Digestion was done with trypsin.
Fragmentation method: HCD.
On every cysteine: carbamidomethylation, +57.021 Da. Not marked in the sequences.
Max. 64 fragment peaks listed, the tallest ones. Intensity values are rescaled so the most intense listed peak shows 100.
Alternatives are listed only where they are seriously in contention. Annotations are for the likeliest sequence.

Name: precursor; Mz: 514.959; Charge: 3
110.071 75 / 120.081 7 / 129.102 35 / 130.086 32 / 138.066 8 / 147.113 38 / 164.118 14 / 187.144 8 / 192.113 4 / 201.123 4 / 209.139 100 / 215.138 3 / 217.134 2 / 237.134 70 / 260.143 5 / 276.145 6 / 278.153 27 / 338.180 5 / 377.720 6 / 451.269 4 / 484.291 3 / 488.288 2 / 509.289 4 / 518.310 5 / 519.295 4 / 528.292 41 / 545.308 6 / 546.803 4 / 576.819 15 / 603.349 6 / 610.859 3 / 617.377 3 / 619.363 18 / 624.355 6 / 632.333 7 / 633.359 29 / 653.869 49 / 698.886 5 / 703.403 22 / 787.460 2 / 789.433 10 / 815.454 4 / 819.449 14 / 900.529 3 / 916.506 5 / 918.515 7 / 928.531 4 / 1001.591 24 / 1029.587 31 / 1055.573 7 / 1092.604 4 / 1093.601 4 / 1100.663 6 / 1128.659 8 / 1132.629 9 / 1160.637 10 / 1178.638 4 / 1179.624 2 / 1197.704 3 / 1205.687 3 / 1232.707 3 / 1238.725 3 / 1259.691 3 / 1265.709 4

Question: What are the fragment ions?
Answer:
y1 +K: 147.11
y2 +M: 278.15
y4 +PL: 488.29
y5 +G: 545.31
y7 +PF: 789.43
y9 +FR: 1092.60
y9++: 546.80
y10 +L: 1205.69
y10++: 603.35
y11++ +T: 653.87
y12++ +V: 703.40
b2 +HV: 237.13
b3 +T: 338.18
b4 +L: 451.27
b6++ +FR: 377.72
b9 +PFG: 1055.57
b9++: 528.29
b10++ +P: 576.82
b11 +L: 1265.71
b11++: 633.36
b12++ +M: 698.89
y1-H2O: 129.10
y1-NH3: 130.09
y2-H2O: 260.14
b4-H2O++: 217.13
b9-H2O++: 519.30
b11-H2O++: 624.36
a2: 209.14
prec-NH3+++: 509.29
internal-TL-CO: 187.14
internal-VT: 201.12
internal-TL: 215.14
internal-TLFR: 518.31
Imm-H: 110.07
Imm-F: 120.08
y9 iso1: 1093.60

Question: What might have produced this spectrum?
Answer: HVTLFRPFGPLMK (confidence 0.99)

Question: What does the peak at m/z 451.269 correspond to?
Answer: What appears at m/z 451.269 is b4, namely the first 4 residues (HVTL), charge 1+.

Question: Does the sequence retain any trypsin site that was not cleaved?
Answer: Missed sites: 0.

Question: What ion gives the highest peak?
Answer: m/z 209.139: a2, the first 2 residues (HV), charge 1+, minus CO.